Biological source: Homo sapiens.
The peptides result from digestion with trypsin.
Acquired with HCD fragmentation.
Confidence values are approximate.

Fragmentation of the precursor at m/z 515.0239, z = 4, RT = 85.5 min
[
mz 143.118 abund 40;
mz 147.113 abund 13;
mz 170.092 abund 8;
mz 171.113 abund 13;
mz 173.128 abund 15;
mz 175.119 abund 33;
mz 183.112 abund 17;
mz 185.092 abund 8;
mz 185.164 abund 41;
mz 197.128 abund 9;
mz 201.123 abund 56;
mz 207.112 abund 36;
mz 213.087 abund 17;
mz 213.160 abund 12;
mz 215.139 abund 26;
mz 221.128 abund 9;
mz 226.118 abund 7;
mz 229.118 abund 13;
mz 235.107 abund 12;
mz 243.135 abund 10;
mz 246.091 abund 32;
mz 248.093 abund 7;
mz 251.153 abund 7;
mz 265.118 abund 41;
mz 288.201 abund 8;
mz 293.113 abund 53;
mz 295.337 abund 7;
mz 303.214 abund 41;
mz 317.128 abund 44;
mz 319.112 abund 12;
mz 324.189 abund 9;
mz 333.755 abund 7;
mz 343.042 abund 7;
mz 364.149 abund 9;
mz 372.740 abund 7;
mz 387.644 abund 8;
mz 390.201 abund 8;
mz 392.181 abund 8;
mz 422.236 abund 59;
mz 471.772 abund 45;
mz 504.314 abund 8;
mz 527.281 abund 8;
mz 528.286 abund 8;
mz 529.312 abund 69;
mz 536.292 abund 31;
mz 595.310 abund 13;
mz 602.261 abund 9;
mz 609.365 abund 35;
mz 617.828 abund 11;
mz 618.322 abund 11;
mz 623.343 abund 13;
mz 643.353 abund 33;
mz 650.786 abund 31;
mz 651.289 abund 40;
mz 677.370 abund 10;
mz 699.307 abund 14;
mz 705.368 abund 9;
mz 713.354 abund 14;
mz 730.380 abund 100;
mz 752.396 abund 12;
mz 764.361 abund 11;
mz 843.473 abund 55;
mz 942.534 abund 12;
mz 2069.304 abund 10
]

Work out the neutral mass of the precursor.
2056.066 Da, from (m/z − 1.00728) × 4.

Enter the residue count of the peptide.
The peptide has 17 residues.

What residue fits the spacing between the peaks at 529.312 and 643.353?
Between the peaks lies a gap of 114.041, matching asparagine (N), for which the residue mass is 114.043.

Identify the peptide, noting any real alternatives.
FKEISFAYEVLSNPEKR, 99%

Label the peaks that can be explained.
175.119 → y(1)
303.214 → y(2)
364.149 → int. AYE
392.181 → int. YEV
422.236 → y(7)^2
471.772 → y(8)^2
527.281 → y(9)-H2O^2
529.312 → y(4)
536.292 → y(9)^2
617.828 → y(10)^2
643.353 → y(5)
713.354 → y(6)-NH3
730.380 → y(6)
752.396 → b(6)
843.473 → y(7)
942.534 → y(8)

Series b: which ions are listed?
b6.

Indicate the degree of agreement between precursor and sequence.
The theoretical value, m/z 515.0230, yields a relative error of +1.7 ppm.

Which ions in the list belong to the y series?
y1, y2, y4, y5, y6, y7, y8, y9 and y10.

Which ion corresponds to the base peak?
The ion at m/z 730.380 is y(6), corresponding to the last 6 residues (SNPEKR), charge 1+.